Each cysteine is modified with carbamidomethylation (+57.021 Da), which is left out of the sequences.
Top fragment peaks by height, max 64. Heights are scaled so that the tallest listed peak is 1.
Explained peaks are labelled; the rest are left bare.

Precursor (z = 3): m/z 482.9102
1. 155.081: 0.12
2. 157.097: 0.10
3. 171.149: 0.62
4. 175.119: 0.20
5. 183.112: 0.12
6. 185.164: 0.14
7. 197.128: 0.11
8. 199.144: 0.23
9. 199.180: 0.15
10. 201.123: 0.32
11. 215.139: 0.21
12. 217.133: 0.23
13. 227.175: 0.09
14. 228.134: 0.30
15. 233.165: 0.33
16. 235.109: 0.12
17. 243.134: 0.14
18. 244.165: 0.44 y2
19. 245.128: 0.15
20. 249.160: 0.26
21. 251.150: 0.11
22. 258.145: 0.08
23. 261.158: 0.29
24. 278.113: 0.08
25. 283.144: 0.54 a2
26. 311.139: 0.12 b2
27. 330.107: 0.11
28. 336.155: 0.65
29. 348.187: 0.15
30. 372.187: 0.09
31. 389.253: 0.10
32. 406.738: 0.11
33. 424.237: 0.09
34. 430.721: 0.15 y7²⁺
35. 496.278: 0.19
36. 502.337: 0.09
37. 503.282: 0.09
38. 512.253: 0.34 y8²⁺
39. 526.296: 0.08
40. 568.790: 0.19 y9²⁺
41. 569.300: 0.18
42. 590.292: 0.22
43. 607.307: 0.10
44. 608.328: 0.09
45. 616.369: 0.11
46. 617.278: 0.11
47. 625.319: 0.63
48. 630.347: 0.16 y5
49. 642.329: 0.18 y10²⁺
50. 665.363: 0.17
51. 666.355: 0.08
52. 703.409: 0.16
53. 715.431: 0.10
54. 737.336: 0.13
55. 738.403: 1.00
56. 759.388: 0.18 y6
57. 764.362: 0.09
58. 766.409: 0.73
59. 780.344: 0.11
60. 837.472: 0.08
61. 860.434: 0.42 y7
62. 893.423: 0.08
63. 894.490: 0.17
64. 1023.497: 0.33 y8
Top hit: YFLYTEKEEPK (near certain)
Modified residues: none
Molecular formula: C69H99N13O21
Theoretical neutral mass: 1445.7078 Da
Precursor error: +0.6 ppm
Protein: Proline--tRNA ligase (proS, O66690)
Position in protein: 6-16
Neutral mass: 1445.709 Da
Stretches of unproven order: K7-E9, P10-K11
Probable second peptide in the scan: AGVIETTFK (2+, m/z 483.27): 228.134 (b3), 496.278 (y4), 625.319 (y5), 738.403 (y6), 837.472 (y7), 894.490 (y8)

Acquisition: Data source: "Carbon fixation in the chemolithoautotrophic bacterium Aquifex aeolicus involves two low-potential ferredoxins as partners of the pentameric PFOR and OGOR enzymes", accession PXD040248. In terms of species, the sample is from Aquifex aeolicus. Recorded for this sample: strain: VF5; material: cells; medium: SME mineral medium with thiosulfate under H2/CO2; time: late exponential phase; extract: total protein extract (5% SDS), S-Trap digestion. Enzyme used for proteolysis: trypsin. Spectra from Q Exactive, fragmentation method HCD.